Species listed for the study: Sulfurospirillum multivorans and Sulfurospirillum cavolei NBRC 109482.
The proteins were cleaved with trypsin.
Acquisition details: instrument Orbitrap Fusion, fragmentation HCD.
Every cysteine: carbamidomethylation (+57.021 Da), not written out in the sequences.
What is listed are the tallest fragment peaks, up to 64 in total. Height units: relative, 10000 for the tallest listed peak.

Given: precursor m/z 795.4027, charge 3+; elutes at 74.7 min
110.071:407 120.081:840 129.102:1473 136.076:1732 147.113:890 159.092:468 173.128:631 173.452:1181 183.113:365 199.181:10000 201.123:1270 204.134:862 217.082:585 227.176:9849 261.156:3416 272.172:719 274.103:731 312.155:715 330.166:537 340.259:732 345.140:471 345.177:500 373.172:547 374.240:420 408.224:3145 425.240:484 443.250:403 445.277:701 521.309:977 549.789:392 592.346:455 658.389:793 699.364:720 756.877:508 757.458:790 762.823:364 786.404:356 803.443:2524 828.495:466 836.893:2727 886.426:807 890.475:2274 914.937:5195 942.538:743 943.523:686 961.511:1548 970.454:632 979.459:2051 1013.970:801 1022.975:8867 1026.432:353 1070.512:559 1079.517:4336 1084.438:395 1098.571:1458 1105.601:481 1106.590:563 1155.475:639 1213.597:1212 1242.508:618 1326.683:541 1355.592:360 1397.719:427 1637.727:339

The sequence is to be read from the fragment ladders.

Precursor m/z 795.4027 at 3+ works out to 2383.186 Da neutral mass.

y ladder (C-terminus first), start = water + proton (19.018):
y1 147.113: +128.095 = K
y2 204.134: +57.021 = G
y3 261.156: +57.022 = G
y4 408.224: +147.068 = F
y5 521.309: +113.085 = L/I
y6 592.346: +71.037 = A
y8 803.443: +211.097 = a mass that would fit N + P
y9 890.475: +87.032 = S
y10 961.511: +71.036 = A
y11 1098.571: +137.060 = H
y12 1213.597: +115.026 = D
y13 1326.683: +113.086 = L/I
y14 1397.719: +71.036 = A
What is left from the last y ion to MH+: 986.47 = a gap that this step does not resolve

With a proton (1.007) as the starting point, the b ladder from the N-terminus reads:
b2 227.176: +226.169 = a mass that would fit L/I + L/I
b3 340.259: +113.083 = L/I

Across the two ladders, b 340.259 to the complement of y 1397.719: 647.22 = a gap that this step does not resolve

From these steps alone: <226.169>L<647.22>ALDHAS<211.097>ALFGGK. Leu and Ile weigh the same, so both are written L.

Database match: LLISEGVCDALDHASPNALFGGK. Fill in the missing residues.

Gap 226.169 -> LL (226.168)
Gap 647.22 -> SEGVC(cam)D (647.222)
Gap 211.097 -> PN (211.096)
The whole peptide comes to 2383.184 Da, against 2383.186 measured.

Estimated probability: 0.99
Ion assignments: 110.07 is imm. H; 120.08 is imm. F; 129.10 is y1-18; 147.11 is y1; 173.13 is internal-IS-28; 183.11 is internal-IS-18; 199.18 is a2; 201.12 is internal-IS; 204.13 is y2; 217.08 is internal-SE; 227.18 is b2; 261.16 is y3; 274.10 is internal-SEG; 312.16 is internal-ISE-18; 330.17 is internal-ISE; 340.26 is b3; 373.17 is internal-SEGV; 408.22 is y4; 443.25 is internal-LISE; 521.31 is y5; 549.79 is y11(2+); 592.35 is y6; 699.36 is y14(2+); 756.88 is y15(2+); 803.44 is y8; 836.89 is y16(2+); 886.43 is y17(2+); 890.48 is y9; 914.94 is y18(2+); 961.51 is y10; 970.45 is y19-18(2+); 979.46 is y19(2+); 1013.97 is y20-18(2+); 1022.98 is y20(2+); 1070.51 is y21-18(2+); 1079.52 is y21(2+); 1098.57 is y11; 1213.60 is y12; 1326.68 is y13; 1397.72 is y14